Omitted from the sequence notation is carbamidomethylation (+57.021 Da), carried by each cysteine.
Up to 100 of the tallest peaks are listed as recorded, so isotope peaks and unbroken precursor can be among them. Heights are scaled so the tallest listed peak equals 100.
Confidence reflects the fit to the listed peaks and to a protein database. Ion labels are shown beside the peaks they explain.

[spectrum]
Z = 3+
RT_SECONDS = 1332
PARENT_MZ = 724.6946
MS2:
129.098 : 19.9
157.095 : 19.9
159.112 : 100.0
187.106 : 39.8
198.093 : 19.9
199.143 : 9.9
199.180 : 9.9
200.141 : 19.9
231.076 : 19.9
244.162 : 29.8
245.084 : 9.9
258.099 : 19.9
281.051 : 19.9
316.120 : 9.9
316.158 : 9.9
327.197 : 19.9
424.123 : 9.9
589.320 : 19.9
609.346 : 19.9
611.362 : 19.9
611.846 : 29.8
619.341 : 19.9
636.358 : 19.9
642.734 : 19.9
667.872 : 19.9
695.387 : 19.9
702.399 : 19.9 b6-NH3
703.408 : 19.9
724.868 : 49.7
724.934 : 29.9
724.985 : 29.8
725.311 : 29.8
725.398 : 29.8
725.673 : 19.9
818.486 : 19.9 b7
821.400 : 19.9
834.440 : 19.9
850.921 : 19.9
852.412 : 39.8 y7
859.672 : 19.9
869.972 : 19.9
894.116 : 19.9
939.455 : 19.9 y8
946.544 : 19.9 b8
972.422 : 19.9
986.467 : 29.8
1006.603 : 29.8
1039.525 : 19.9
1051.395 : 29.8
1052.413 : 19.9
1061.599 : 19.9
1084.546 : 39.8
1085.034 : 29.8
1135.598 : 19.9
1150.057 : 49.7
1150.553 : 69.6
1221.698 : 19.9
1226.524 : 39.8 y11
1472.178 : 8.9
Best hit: QINHLLVQDDGSESFSLNR [0.90]
Mods: none; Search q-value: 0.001; Stretches of unproven order: Q1-V7, D9-G11, E13-R19

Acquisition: Conditions of this sample: organism: Schwanniomyces etchellsii; strain: CECT 11406; material: yeast cells. Digestion enzyme: trypsin. The spectra were recorded on TripleTOF 6600+.